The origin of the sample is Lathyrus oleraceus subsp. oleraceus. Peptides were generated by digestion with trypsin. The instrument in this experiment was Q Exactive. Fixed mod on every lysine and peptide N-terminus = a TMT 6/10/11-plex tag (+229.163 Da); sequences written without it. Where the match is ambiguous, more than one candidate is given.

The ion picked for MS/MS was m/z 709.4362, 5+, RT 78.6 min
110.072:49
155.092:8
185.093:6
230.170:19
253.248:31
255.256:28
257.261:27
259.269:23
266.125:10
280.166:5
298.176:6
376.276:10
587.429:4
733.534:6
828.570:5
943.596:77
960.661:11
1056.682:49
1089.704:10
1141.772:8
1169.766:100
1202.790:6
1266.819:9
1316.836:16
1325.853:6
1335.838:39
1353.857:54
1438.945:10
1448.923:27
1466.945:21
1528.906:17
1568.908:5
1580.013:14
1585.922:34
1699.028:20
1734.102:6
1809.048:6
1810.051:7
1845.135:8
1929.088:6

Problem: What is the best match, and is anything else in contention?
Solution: KLQDILPSIIHQLGPDNLENLKK
ID confidence: secure

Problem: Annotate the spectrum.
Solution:
- 376.28: y1
- 733.53: y2
- 960.66: y4
- 1089.70: y5
- 1202.79: y6
- 1316.84: y7
- 1528.91: y9
- 1585.92: y10
- 1699.03: y11
- 587.43: b1
- 828.57: b3
- 943.60: b4
- 1056.68: b5
- 1169.77: b6
- 1266.82: b7
- 1353.86: b8
- 1466.95: b9
- 1580.01: b10
- 1845.14: b12
- 1568.91: y10-NH3
- 1809.05: y12-H2O
- 1810.05: y12-NH3
- 1335.84: b8-H2O
- 1448.92: b9-H2O
- 1141.77: a6
- 1325.85: a8
- 1438.95: a9
- 185.09: internal PS
- 266.13: internal HQ
- 280.17: internal LPS-H2O
- 298.18: internal LPS
- 110.07: immonium H
- 230.17: intact tag

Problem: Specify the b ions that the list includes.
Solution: b1, b3, b4, b5, b6, b7, b8, b9, b10 and b12.

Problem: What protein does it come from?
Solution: Nascent polypeptide-associated complex subunit beta (KIW84_074232, A0A9D4ZXR2, Pisum sativum), residues 118 to 140 (shared; other genes: 1).

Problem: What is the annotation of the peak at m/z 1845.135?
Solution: mz=1845.135; ion=b12; description=the first 12 residues (KLQDILPSIIHQ), charge 1+